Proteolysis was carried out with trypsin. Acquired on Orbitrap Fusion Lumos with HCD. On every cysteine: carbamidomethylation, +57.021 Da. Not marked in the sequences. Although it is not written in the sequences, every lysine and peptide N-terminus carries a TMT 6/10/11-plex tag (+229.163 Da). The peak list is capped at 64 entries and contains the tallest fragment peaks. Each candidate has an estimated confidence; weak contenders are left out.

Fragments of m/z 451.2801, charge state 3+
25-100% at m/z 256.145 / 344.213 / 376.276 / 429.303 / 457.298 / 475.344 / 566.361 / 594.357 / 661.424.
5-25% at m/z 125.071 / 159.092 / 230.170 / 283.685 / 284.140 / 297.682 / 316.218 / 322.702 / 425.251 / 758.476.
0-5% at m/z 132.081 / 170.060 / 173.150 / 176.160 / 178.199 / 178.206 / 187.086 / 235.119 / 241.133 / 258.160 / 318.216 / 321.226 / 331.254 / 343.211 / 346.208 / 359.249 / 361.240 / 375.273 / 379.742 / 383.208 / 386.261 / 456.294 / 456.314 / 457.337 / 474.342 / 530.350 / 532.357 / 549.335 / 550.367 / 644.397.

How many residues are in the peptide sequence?
Its length is 7 residues.

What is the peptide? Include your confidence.
NIHPWVK
Assignment confidence: 0.99

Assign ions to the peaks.
immonium W	159.09
intact tag	230.17
internal HP	235.12
internal PW-CO	256.15
internal PW	284.14
b3++	297.68
a1	316.22
y3-NH3++	322.70
b1	344.21
b4++	346.21
y1-NH3	359.25
y1	376.28
y4++	379.74
internal PWV	383.21
a2	429.30
b2	457.30
y2-H2O	457.34
y2	475.34
a3	566.36
b3	594.36
y3-NH3	644.40
y3	661.42
y4	758.48

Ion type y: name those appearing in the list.
y1, y2, y3 and y4.

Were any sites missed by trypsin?
There are none.

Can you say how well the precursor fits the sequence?
Theory gives m/z 451.2799; the error is then +0.5 ppm.

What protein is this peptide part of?
Carbamoyl-phosphate synthase [ammonia], mitochondrial (Cps1, Q8C196), residues 936 to 942.